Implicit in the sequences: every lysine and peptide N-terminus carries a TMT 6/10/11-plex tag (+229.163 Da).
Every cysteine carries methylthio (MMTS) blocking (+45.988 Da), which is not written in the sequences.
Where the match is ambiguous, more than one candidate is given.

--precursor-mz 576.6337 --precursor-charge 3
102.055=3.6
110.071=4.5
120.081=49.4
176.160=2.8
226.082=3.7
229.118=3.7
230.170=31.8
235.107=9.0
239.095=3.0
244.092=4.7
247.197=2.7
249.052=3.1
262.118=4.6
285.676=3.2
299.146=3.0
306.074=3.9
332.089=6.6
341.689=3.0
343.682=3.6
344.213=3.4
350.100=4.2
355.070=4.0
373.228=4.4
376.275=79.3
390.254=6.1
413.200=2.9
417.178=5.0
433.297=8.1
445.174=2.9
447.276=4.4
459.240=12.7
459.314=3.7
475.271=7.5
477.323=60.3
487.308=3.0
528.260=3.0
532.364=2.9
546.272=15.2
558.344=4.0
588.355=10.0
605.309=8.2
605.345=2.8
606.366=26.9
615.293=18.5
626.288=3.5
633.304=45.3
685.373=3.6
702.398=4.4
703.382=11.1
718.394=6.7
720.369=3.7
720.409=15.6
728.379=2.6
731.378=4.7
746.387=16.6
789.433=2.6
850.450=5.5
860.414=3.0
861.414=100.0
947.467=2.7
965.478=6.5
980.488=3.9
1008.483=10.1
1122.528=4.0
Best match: NDSSLDFNETK
Match confidence: 0.99
Not ruled out: -
Modified residues: only the fixed ones
Molecular formula: C68[13C]8H120N16[15N]2O27
Calculated monoisotopic mass: 1726.8779 Da
Precursor error: +0.8 ppm
Backbone bonds with an ion: 10 of 10
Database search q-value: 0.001
Species: Mus musculus
Termini: one end was not made by the enzyme
Residues whose order the peaks leave open: none
Peak labels: 102.055 (E immonium), 120.081 (F immonium), 226.082 (internal NE-H2O), 229.118 (internal LD), 230.170 (tag ion), 244.092 (internal NE), 262.118 (internal FN), 344.213 (b1), 376.275 (y1), 459.240 (b2), 459.314 (y2-H2O), 477.323 (y2), 528.260 (b3-H2O), 546.272 (b3), 588.355 (y3-H2O), 605.309 (a4), 606.366 (y3), 615.293 (b4-H2O), 633.304 (b4), 702.398 (y4-H2O), 703.382 (y4-NH3), 718.394 (a5), 720.409 (y4), 728.379 (b5-H2O), 746.387 (b5), 850.450 (y5-NH3), 861.414 (b6), 965.478 (y6-NH3), 980.488 (a7), 1008.483 (b7), 1122.528 (b8)

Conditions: The origin of the sample is Mus musculus. Sample details: strain: C57BL/6J; material: quadriceps muscle; extract: TiO2 phosphopeptide enrichment (acetyl-lysine flow-through); sex: female; mixed groups: young, aged, aged + Corylin, pooled reference. Proteolysis: trypsin. Spectra were acquired on Orbitrap Fusion Lumos.